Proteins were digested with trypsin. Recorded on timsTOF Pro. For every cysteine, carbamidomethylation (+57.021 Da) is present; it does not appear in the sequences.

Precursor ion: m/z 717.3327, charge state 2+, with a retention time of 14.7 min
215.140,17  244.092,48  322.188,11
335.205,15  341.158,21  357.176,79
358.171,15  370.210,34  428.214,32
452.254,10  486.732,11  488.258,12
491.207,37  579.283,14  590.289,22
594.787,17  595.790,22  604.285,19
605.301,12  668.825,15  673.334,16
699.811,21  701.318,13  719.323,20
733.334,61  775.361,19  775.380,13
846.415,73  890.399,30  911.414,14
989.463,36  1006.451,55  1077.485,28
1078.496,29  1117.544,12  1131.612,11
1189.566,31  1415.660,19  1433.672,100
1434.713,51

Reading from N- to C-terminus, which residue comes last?
Lysine, K.

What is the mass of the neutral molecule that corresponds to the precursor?
Computed: 1432.651 Da. Method: (m/z − 1.00728) × 2.

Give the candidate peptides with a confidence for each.
NEIACLEINDDK (very strong, 99%)

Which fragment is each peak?
244.092 (b2), 357.176 (b3), 358.171 (y6-H2O²⁺), 428.214 (b4), 491.207 (y4), 595.790 (y10²⁺), 604.285 (y5), 673.334 (a6), 701.318 (b6), 733.334 (y6), 846.415 (y7), 1006.451 (y8), 1077.485 (y9), 1078.496 (y9 iso1)

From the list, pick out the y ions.
y4, y5, y6, y7, y8, y9 and y10.